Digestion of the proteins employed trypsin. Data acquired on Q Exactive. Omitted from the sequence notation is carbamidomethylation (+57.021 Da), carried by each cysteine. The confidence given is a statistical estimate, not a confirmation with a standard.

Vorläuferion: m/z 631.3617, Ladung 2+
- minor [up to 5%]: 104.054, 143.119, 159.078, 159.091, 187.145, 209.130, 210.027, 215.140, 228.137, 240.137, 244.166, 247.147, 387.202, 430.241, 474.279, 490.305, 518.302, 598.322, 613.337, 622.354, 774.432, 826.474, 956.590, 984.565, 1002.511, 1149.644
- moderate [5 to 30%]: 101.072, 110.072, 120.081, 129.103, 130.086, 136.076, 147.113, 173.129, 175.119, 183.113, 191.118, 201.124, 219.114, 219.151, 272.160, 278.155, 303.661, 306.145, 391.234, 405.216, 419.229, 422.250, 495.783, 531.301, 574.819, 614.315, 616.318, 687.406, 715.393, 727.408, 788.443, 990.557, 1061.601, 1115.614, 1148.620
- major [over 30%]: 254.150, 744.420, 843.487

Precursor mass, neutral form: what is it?
Applying (m/z − 1.00728) × 2 yields 1260.709 Da.

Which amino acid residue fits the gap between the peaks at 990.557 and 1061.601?
Between the peaks lies a gap of 71.044, matching alanine (A), for which the residue mass is 71.037.

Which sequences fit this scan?
LSAFVGGRPVMK - confident, 99%

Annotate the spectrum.
147.113 y1, 278.155 y2, 474.279 y4, 687.406 y6, 744.420 y7, 843.487 y8, 422.250 y8 2+, 990.557 y9, 495.783 y9 2+, 1061.601 y10, 531.301 y10 2+, 1148.620 y11, 574.819 y11 2+, 201.124 b2, 272.160 b3, 419.229 b4, 518.302 b5, 788.443 b8, 984.565 b10, 1115.614 b11, 129.103 y1-H2O, 130.086 y1-NH3, 826.474 y8-NH3, 183.113 b2-H2O, 254.150 b3-H2O, 173.129 a2, 244.166 a3, 391.234 a4, 490.305 a5, 622.354 precursor-H2O 2+, 159.078 int. SA, 191.118 int. AF-CO, 219.114 int. AF, 219.151 int. FV-CO, 247.147 int. FV, 306.145 int. SAF, 405.216 int. SAFV, 104.054 imm(M), 120.081 imm(F)

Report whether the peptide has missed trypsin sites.
Zero missed sites.

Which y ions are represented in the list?
y1, y2, y4, y6, y7, y8, y9, y10 and y11.